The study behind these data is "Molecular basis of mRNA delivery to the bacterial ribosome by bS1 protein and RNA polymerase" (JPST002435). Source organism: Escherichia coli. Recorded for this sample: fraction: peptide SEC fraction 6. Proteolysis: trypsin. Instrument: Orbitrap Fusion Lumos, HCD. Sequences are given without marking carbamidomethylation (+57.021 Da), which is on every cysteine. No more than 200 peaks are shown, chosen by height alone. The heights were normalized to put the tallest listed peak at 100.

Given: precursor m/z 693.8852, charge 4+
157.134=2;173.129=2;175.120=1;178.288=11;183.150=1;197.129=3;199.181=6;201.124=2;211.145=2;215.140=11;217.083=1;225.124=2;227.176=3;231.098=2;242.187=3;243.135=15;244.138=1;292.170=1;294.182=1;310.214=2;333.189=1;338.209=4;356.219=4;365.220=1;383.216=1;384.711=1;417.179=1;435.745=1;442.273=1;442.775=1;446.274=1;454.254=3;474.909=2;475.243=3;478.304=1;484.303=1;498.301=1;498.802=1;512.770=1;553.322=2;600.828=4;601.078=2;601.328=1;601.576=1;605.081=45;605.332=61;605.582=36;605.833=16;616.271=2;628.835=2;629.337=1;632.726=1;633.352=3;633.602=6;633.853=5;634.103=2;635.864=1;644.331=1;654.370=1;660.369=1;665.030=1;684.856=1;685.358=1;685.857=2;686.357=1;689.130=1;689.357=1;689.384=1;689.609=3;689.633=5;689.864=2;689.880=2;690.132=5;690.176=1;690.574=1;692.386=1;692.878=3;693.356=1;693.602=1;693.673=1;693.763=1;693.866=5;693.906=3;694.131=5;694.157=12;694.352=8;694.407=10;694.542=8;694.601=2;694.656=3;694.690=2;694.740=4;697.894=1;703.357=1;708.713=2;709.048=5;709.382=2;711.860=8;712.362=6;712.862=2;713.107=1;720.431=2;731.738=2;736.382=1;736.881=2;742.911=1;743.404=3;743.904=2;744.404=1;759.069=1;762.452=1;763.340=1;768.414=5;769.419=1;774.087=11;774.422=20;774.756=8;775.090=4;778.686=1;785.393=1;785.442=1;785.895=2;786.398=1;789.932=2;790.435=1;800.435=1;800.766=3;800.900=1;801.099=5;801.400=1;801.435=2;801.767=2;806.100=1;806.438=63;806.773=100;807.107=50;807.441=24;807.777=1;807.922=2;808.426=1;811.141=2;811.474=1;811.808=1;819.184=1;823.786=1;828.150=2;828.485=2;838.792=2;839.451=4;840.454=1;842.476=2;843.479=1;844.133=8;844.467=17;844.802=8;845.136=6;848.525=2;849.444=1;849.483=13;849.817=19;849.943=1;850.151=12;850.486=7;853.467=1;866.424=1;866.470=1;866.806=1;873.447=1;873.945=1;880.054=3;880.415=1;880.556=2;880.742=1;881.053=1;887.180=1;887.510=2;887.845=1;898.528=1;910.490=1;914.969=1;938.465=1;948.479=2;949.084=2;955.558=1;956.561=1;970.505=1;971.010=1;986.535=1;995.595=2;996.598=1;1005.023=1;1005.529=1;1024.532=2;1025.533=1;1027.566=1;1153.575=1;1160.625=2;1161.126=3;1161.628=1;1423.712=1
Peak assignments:
175.12  y1 +R
383.22  y3 +HA
454.25  y4 +A
553.32  y5 +V
654.37  y6 +T
768.41  y7 +N
384.71  y7++
839.45  y8 +A
910.49  y9 +A
1024.53  y10 +N
512.77  y10++
1153.58  y11 +E
711.86  y14++ +PAT
474.91  y14+++
785.39  y15++ +F
849.44  y16++ +K
970.51  y18++ +LE
708.71  y20+++ +AL
1160.63  y22++ +PV
774.09  y22+++
806.44  y23+++ +P
605.08  y23++++
844.13  y24+++ +L
633.35  y24++++
243.14  b2 +EL
356.22  b3 +L
720.43  b7
225.12  b2-H2O
338.21  b3-H2O
215.14  a2
689.38  precursor-H2O++++
689.63  precursor-NH3++++
294.18  internal PPV
365.22  internal PPVA
478.30  internal PPVAL
244.14  b2 iso1
475.24  y14+++ iso1
605.33  y23++++ iso1
605.58  y23++++ iso2
605.83  y23++++ iso3
633.60  y24++++ iso1
633.85  y24++++ iso2
634.10  y24++++ iso3
689.88  precursor-NH3++++ iso1
690.13  precursor-NH3++++ iso2
709.05  y20+++ iso1
709.38  y20+++ iso2
712.36  y14++ iso1
712.86  y14++ iso2
769.42  y7 iso1
774.42  y22+++ iso1
774.76  y22+++ iso2
775.09  y22+++ iso3
785.90  y15++ iso1
786.40  y15++ iso2
806.77  y23+++ iso1
807.11  y23+++ iso2
807.44  y23+++ iso3
840.45  y8 iso1
844.47  y24+++ iso1
844.80  y24+++ iso2
845.14  y24+++ iso3
849.94  y16++ iso1
971.01  y18++ iso1
1025.53  y10 iso1
1161.13  y22++ iso1
1161.63  y22++ iso2
Suggested sequence: ELLPPVALLEKFPATENAANTVAHAR, confident
Formula: C125H202N34O37 | Calculated monoisotopic mass: 2771.4970 Da | Error: +5.3 ppm | Bonds covered: 19 of 25 | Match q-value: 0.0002 | Protein: Phospho-2-dehydro-3-deoxyheptonate aldolase, Phe-sensitive (aroG, P0AB92) | Neutral mass: 2771.512 Da